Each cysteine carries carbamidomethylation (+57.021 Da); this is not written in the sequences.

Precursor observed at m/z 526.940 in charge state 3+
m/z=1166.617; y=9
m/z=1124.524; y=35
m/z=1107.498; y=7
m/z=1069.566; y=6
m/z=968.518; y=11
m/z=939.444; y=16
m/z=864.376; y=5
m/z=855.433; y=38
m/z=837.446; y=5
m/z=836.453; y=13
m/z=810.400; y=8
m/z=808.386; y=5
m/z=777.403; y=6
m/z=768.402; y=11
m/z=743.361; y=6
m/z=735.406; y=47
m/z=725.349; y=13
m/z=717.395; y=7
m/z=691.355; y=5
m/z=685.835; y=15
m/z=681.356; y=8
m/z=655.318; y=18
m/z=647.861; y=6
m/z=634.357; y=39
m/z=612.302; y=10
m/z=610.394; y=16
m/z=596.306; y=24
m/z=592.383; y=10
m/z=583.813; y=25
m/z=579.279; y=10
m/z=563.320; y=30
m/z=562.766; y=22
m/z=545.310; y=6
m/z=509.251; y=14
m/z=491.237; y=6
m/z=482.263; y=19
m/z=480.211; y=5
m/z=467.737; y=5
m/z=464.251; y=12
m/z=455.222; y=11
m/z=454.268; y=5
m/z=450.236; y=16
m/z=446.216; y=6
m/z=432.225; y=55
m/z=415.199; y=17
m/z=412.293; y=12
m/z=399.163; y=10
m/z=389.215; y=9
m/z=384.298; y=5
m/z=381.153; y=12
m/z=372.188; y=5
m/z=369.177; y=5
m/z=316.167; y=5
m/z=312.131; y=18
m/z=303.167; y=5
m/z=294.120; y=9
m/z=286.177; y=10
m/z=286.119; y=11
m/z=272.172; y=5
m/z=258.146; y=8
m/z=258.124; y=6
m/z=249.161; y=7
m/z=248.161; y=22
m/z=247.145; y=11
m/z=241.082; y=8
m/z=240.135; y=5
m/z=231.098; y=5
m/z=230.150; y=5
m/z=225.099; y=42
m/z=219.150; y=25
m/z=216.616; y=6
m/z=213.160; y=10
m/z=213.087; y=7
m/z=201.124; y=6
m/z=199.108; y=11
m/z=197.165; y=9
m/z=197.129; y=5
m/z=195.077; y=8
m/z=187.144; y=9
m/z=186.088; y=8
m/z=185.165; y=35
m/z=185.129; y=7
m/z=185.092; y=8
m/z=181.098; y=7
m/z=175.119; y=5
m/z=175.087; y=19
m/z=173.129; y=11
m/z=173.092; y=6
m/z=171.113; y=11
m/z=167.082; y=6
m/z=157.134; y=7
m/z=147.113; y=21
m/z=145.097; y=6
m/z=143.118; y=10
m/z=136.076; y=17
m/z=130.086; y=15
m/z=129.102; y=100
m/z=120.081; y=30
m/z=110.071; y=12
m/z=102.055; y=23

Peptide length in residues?
It has 13 residues.

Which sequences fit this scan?
EEKLNETTALW[Oxidation]TK - 99%

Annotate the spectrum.
147.113 y1 | 248.161 y2 | 450.236 y3 | 563.320 y4 | 634.357 y5 | 735.406 y6 | 836.453 y7 | 743.361 b6 | 129.102 y1-H2O | 130.086 y1-NH3 | 230.150 y2-H2O | 432.225 y3-H2O | 216.616 y3-H2O^2+ | 545.310 y4-H2O | 717.395 y6-H2O | 241.082 b2-H2O | 369.177 b3-H2O | 185.092 b3-H2O^2+ | 482.263 b4-H2O | 596.306 b5-H2O | 725.349 b6-H2O | 102.055 a1 | 231.098 a2 | 286.177 internal-TAL | 249.161 y2 isotope | 837.446 y7 isotope

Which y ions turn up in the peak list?
y1, y2, y3, y4, y5, y6 and y7.

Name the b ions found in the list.
b6.